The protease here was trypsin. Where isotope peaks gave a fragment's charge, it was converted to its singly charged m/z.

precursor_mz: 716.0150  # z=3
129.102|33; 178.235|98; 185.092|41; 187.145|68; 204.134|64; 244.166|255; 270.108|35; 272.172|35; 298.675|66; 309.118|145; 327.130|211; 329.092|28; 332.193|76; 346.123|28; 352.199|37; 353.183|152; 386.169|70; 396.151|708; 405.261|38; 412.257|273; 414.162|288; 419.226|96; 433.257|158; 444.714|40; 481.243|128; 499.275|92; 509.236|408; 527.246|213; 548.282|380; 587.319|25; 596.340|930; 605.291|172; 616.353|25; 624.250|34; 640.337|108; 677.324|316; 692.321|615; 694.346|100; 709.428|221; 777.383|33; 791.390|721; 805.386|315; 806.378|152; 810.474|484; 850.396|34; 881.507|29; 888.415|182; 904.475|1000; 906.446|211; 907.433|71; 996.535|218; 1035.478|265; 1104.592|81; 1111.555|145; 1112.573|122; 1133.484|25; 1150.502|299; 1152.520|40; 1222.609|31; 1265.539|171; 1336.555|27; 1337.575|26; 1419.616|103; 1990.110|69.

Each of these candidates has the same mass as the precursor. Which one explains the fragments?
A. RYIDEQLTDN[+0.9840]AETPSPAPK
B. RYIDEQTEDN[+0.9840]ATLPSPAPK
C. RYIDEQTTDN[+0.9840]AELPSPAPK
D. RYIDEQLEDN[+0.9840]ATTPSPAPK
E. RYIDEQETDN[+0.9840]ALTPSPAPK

RYIDEQTEDN[+0.9840]ATLPSPAPK (B). The number of matched b and y ions is 8 for A, 18 for B, 10 for C, 8 for D and 16 for E.

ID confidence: 99%
Annotation:
mz,ion
129.102,y1-H2O
185.092,int(PS)
244.166,y2
298.675,y6^2+
346.123,int(TED)
353.183,int(PSPA)
405.261,a3
412.257,y4
433.257,b3
444.714,b7-H2O^2+
509.236,b8-H2O^2+
548.282,b4
596.340,y6
677.324,b5
709.428,y7
805.386,b6
810.474,y8
881.507,y9
888.415,b7-H2O
906.446,b7
907.433,b16-H2O^2+
996.535,y10
1035.478,b8
1111.555,y11
1133.484,b9-NH3
1150.502,b9
1222.609,y12-H2O
1265.539,b10
1336.555,b11
1419.616,b12-H2O